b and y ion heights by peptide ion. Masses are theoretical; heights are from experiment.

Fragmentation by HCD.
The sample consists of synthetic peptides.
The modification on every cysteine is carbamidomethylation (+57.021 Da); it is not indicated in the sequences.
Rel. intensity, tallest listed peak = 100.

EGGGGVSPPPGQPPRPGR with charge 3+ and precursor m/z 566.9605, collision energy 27
• 358.136  2 b5
• 457.204  6 b6
• 481.270  5 y9²⁺
• 529.796  18 y10²⁺
• 544.236  4 b7
• 578.323  95 y11²⁺
• 621.839  100 y12²⁺
• 671.373  7 y13²⁺
• 679.400  1 y6
• 699.884  7 y14²⁺
• 728.394  3 y15²⁺
• 756.905  2 y16²⁺
• 961.533  1 y9

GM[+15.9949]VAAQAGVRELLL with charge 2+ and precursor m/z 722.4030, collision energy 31
• 132.102  6 y1
• 205.064  100 b2
• 245.186  19 y2
• 304.133  63 b3
• 375.170  32 b4
• 446.207  20 b5
• 479.250  5 b10²⁺
• 543.772  23 b11²⁺
• 574.265  7 b6
• 600.314  6 b12²⁺
• 643.414  20 y5
• 645.302  7 b7
• 656.856  5 b13²⁺
• 702.324  2 b8
• 742.482  7 y6
• 799.504  51 y7
• 801.392  2 b9
• 870.541  55 y8
• 957.493  2 b10
• 998.599  51 y9
• 1069.636  70 y10
• 1086.536  9 b11
• 1140.674  52 y11
• 1199.620  18 b12
• 1239.742  23 y12
• 1312.704  2 b13

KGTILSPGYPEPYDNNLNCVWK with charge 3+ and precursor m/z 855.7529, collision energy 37
• 147.113  31 y1
• 186.124  11 b2
• 287.171  8 b3
• 333.192  83 y2
• 400.255  17 b4
• 432.261  13 y3
• 513.340  21 b5
• 592.291  34 y4
• 600.372  44 b6
• 697.424  5 b7
• 706.334  44 y5
• 711.827  15 y11²⁺
• 754.446  80 b8
• 819.418  23 y6
• 917.509  100 b9
• 933.461  14 y7
• 1047.504  20 y8
• 1143.604  31 b11
• 1162.531  28 y9
• 1325.594  14 y10
• 1422.647  24 y11

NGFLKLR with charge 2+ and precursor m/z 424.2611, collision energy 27
• 172.072  33 b2
• 175.119  18 y1
• 265.195  7 y4²⁺
• 288.203  31 y2
• 319.140  44 b3
• 338.729  34 y5²⁺
• 367.240  90 y6²⁺
• 416.298  51 y3
• 432.224  4 b4
• 529.382  100 y4
• 673.403  3 b6
• 676.450  29 y5
• 733.472  25 y6

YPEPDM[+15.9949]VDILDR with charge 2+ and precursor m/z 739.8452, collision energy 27
• 175.119  30 y1
• 261.123  52 b2
• 290.146  8 y2
• 390.166  87 b3
• 403.230  15 y3
• 487.219  1 b4
• 496.740  2 y8²⁺
• 516.314  31 y4
• 545.266  90 y9²⁺
• 602.246  9 b5
• 609.787  10 y10²⁺
• 631.341  25 y5
• 658.314  100 y11²⁺
• 730.409  13 y6
• 749.281  2 b6
• 848.349  2 b7
• 877.445  12 y7
• 963.376  9 b8
• 992.472  7 y8
• 1076.460  2 b9
• 1089.525  94 y9
• 1189.545  2 b10
• 1218.567  21 y10
• 1304.572  5 b11
• 1315.620  3 y11

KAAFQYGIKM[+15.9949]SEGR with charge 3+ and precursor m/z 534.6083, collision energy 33
• 175.119  59 y1
• 200.139  9 b2
• 232.140  50 y2
• 271.176  6 b3
• 361.183  9 y3
• 362.176  28 y6²⁺
• 418.718  6 y7²⁺
• 447.229  9 y8²⁺
• 448.215  44 y4
• 528.761  22 y9²⁺
• 546.303  16 b5
• 592.790  16 y10²⁺
• 595.250  41 y5
• 666.324  31 y11²⁺
• 701.843  56 y12²⁺
• 709.367  6 b6
• 723.345  31 y6
• 737.361  100 y13²⁺
• 766.388  16 b7
• 836.429  6 y7
• 879.472  16 b8
• 893.451  28 y8
• 1056.514  19 y9
• 1184.573  6 y10

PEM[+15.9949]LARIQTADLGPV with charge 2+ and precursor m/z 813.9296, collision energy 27
• 215.139  100 y2
• 227.103  4 b2
• 272.160  46 y3
• 374.138  5 b3
• 385.245  8 y4
• 478.255  2 b8²⁺
• 487.222  2 b4
• 500.271  5 y5
• 528.779  2 b9²⁺
• 558.259  1 b5
• 564.298  3 b10²⁺
• 571.309  3 y6
• 621.811  48 b11²⁺
• 672.356  4 y7
• 678.353  11 b12²⁺
• 706.864  16 b13²⁺
• 714.360  4 b6
• 755.390  5 b14²⁺
• 800.415  2 y8
• 827.444  5 b7
• 955.503  10 b8
• 1056.551  4 b9
• 1069.600  2 y10
• 1127.588  9 b10
• 1140.637  3 y11
• 1242.615  18 b11
• 1253.721  2 y12
• 1355.699  22 b12
• 1400.757  2 y13
• 1412.720  33 b13

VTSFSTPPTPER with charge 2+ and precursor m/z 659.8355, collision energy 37
• 175.119  10 y1
• 201.123  13 b2
• 288.155  2 b3
• 348.687  16 y6²⁺
• 401.214  13 y3
• 502.262  3 y4
• 522.256  4 b5
• 599.315  20 y5
• 696.367  100 y6
• 797.415  17 y7
• 884.447  33 y8
• 1031.516  10 y9
• 1118.548  21 y10
• 1219.595  4 y11

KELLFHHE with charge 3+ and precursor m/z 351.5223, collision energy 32
• 148.060  10 y1
• 211.593  3 y3²⁺
• 258.145  8 b2
• 285.119  100 y2
• 341.669  2 y5²⁺
• 371.229  13 b3
• 398.211  14 y6²⁺
• 422.178  38 y3
• 484.313  4 b4
• 569.247  19 y4
• 682.331  12 y5

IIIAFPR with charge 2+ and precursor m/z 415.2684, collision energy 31
• 175.119  15 y1
• 227.175  25 b2
• 272.172  7 y2
• 419.240  11 y3
• 490.277  36 y4
• 603.361  100 y5
• 716.445  13 y6

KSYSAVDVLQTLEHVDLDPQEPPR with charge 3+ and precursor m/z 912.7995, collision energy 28
• 175.119  10 y1
• 216.134  5 b2
• 369.224  33 y3
• 379.198  5 b3
• 537.267  5 b5
• 596.814  2 b11²⁺
• 636.335  7 b6
• 651.826  14 y11²⁺
• 716.347  5 y12²⁺
• 723.378  100 y6
• 751.362  7 b7
• 772.889  5 y13²⁺
• 786.407  29 b14²⁺
• 823.413  14 y14²⁺
• 835.941  10 b15²⁺
• 838.405  14 y7
• 850.430  7 b8
• 887.442  7 y15²⁺
• 893.455  21 b16²⁺
• 943.984  12 y16²⁺
• 951.489  10 y8
• 963.515  7 b9
• 993.518  12 y17²⁺
• 1007.510  45 b18²⁺
• 1051.032  14 y18²⁺
• 1066.516  24 y9
• 1091.573  5 b10
• 1100.566  14 y19²⁺
• 1136.084  10 y20²⁺
• 1165.585  14 y10
• 1179.600  10 y21²⁺
• 1184.587  7 b21²⁺
• 1261.132  10 y22²⁺
• 1302.644  5 y11
• 1304.648  14 y23²⁺

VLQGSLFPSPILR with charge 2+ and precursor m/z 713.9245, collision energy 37
• 175.119  18 y1
• 213.160  11 b2
• 288.203  3 y2
• 341.218  2 b3
• 341.716  2 y6²⁺
• 398.240  2 b4
• 485.272  2 b5
• 498.340  11 y4
• 585.372  5 y5
• 682.425  100 y6
• 829.493  62 y7
• 942.577  24 y8
• 1029.609  19 y9
• 1086.631  53 y10
• 1214.689  19 y11

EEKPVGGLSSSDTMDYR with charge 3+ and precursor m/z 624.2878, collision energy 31
• 175.119  11 y1
• 259.092  5 b2
• 292.628  1 y4²⁺
• 338.182  100 y2
• 343.152  3 y5²⁺
• 349.179  1 b7²⁺
• 387.187  1 b3
• 405.721  1 b8²⁺
• 449.237  1 b9²⁺
• 453.209  26 y3
• 484.240  1 b4
• 583.309  3 b5
• 584.250  30 y4
• 640.330  2 b6
• 685.297  57 y5
• 697.352  16 b7
• 742.838  1 y14²⁺
• 800.324  48 y6
• 806.885  3 y15²⁺
• 810.436  12 b8
• 887.356  50 y7
• 897.468  4 b9
• 974.388  36 y8
• 984.500  1 b10
• 1061.420  29 y9
• 1288.547  2 y12

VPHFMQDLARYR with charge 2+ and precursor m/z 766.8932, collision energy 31
• 175.119  70 y1
• 197.128  24 b2
• 334.187  66 b3
• 338.182  24 y2
• 481.256  22 b4
• 494.283  8 y3
• 526.769  6 y8²⁺
• 565.320  6 y4
• 600.303  6 y9²⁺
• 612.296  10 b5
• 668.833  58 y10²⁺
• 678.405  100 y5
• 717.359  30 y11²⁺
• 740.355  12 b6
• 793.432  14 y6
• 855.382  36 b7
• 921.490  8 y7
• 1052.531  18 y8
• 1195.604  6 b10
• 1199.599  10 y9